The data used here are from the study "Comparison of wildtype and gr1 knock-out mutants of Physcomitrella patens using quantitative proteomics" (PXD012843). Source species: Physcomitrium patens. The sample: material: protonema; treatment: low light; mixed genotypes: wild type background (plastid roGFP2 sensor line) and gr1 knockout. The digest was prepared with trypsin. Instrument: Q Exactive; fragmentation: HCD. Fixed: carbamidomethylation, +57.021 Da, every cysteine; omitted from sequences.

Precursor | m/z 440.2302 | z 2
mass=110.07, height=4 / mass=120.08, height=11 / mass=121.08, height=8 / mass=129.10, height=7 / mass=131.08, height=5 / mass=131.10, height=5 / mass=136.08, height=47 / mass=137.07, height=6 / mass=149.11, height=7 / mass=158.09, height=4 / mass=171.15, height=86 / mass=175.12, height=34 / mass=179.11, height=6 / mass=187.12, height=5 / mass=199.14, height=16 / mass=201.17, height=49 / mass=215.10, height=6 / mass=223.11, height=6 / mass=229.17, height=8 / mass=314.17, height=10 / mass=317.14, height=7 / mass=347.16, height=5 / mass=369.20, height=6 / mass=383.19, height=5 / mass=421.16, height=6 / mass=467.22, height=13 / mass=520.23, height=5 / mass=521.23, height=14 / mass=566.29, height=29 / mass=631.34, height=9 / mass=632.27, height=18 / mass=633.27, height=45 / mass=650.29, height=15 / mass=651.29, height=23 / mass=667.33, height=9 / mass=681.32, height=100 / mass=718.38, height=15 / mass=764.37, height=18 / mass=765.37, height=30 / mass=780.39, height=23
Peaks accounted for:
| m/z | ion |
|---|---|
| 175.12 | y1 +R |
| 467.22 | y3 +YE |
| 566.29 | y4 +V |
| 681.32 | y5 +D |
| 780.39 | y6 +V |
| 199.14 | b2 +VV |
| 314.17 | b3 +D |
| 158.09 | y1-NH3 |
| 171.15 | a2 |
| 215.10 | internal VD |
| 136.08 | imm Y |
Assignment: VVDVYER (prob. 90%)
Modifications: none | Elemental formula: C39H62N10O13 | Precursor error: -4.5 ppm | Intensity explained: 51% | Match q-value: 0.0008 | Order taken from the database: Y5-E6